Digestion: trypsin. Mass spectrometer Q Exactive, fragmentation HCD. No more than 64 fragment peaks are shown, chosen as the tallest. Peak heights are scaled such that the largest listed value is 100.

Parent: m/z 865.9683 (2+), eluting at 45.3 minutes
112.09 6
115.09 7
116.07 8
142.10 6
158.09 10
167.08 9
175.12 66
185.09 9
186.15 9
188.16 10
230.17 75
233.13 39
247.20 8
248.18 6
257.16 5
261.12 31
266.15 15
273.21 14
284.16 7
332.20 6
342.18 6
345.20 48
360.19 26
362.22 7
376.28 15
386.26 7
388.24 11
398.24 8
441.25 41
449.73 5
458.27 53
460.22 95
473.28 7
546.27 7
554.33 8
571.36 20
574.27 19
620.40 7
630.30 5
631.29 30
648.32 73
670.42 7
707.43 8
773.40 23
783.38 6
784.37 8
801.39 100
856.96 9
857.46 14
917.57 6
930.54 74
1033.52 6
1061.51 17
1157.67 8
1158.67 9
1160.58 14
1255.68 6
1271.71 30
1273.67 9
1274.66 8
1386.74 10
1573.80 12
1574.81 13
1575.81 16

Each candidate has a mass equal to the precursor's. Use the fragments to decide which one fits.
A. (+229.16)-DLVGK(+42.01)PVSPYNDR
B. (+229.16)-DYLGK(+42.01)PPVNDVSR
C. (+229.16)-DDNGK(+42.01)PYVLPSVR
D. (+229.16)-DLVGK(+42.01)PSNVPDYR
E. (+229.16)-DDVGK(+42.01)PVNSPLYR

It's C: (+229.16)-DDNGK(+42.01)PYVLPSVR.

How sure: highly likely, 90%
Fragment assignments:
- 801.39: b5
- 460.22: b2
- 230.17: intact tag
- 930.54: y8
- 175.12: y1
- 458.27: y4
- 345.20: b1
- 441.25: y4-NH3
- 233.13: PY-CO internal
- 261.12: PY internal
- 631.29: b4
- 1271.71: y11
- 360.19: PYV internal
- 773.40: a5
- 571.36: y5
- 574.27: b3
- 1061.51: b7
- 266.15: PSV-H2O internal
- 857.46: prec-NH3++
- 1160.58: b8
- 1386.74: y12
- 158.09: y1-NH3
- 1158.67: y10 isotope
- 1273.67: b9
- 185.09: PS internal
- 167.08: PS-H2O internal
- 856.96: prec-H2O++
- 554.33: y5-NH3
- 784.37: b5-NH3
- 1157.67: y10
- 284.16: PSV internal
- 546.27: a3
- 670.42: y6
- 473.28: PYVL internal
- 783.38: b5-H2O
- 342.18: NGK(+42.01) internal
- 112.09: immonium R-NH3
- 1033.52: a7
- 257.16: y2-NH3
- 449.73: b6++